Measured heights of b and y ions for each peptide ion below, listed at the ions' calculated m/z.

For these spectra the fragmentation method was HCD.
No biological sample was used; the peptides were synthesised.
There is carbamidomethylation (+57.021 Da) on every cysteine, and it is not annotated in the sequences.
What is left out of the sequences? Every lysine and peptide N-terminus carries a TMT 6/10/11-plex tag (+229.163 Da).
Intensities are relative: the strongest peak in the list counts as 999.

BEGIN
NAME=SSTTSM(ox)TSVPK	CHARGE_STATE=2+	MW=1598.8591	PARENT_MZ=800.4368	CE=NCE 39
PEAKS
[1127.545,20] b9+
[1028.477,30] b8+
[941.445,10] b7+
[840.397,10] b6+
[760.477,60] y5+
[693.362,80] b5+
[659.429,100] y4+
[606.330,80] b4+
[572.397,60] y3+
[505.282,80] b3+
[473.328,999] y2+
[404.234,70] b2+
[317.202,110] b1+
END

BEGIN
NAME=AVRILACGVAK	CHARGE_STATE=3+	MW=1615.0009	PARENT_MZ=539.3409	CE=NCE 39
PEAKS
[1240.740,60] b10+
[1169.703,40] b9+
[1070.634,60] b8+
[1060.639,40] y8+
[947.555,70] y7+
[853.582,30] b6+
[834.471,180] y6+
[782.545,40] b5+
[763.433,290] y5+
[669.461,20] b4+
[658.408,100] y10++
[620.873,150] b10++
[608.873,30] y9++
[603.403,539] y4+
[585.355,260] b9++
[556.377,40] b3+
[546.381,210] y3+
[535.821,280] b8++
[507.310,190] b7++
[447.313,999] y2+
[427.295,90] b6++
[400.276,120] b2+
[391.776,100] b5++
[382.220,40] y5++
[376.276,500] y1+
[335.234,40] b4++
[301.207,120] b1+
[278.692,340] b3++
END

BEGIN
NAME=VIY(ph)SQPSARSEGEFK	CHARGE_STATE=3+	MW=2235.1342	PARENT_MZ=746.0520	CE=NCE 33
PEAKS
[1155.565,40] b8+
[954.459,549] y14++
[930.940,50] b14++
[925.483,330] y6+
[900.443,500] b5+
[897.917,140] y13++
[857.406,150] b13++
[838.451,130] y5+
[792.885,60] b12++
[776.402,200] y12++
[772.384,110] b4+
[764.374,320] b11++
[732.886,130] y11++
[709.408,569] y4+
[699.853,40] b10++
[685.352,160] b3+
[668.857,999] y10++
[656.337,330] b9++
[652.387,70] y3+
[620.330,110] y9++
[576.814,220] y8++
[541.296,190] y7++
[523.344,420] y2+
[442.323,260] b2+
[376.276,340] y1+
[329.239,829] b1+
END

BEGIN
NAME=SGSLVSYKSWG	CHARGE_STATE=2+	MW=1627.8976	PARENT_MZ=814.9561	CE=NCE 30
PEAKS
[1312.710,200] y10+
[1168.656,110] y8+
[1055.572,240] y7+
[956.504,629] y6+
[869.472,180] y5+
[777.440,470] b10++
[760.440,210] b6+
[706.409,290] y4+
[684.400,639] b9++
[673.408,609] b5+
[640.884,999] b8++
[574.340,629] b4+
[461.256,300] b3+
[317.202,350] b1+
END

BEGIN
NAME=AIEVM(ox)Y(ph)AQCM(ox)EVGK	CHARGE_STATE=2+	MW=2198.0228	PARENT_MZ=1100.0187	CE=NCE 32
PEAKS
[1557.635,50] y10+
[1410.600,60] y9+
[1231.563,90] b8+
[1167.570,160] y8+
[1096.533,50] y7+
[968.474,230] y6+
[808.444,70] y5+
[789.438,150] b5+
[661.408,190] y4+
[642.402,619] b4+
[543.334,989] b3+
[532.366,390] y3+
[433.297,999] y2+
[414.291,729] b2+
[376.276,480] y1+
[301.207,769] b1+
END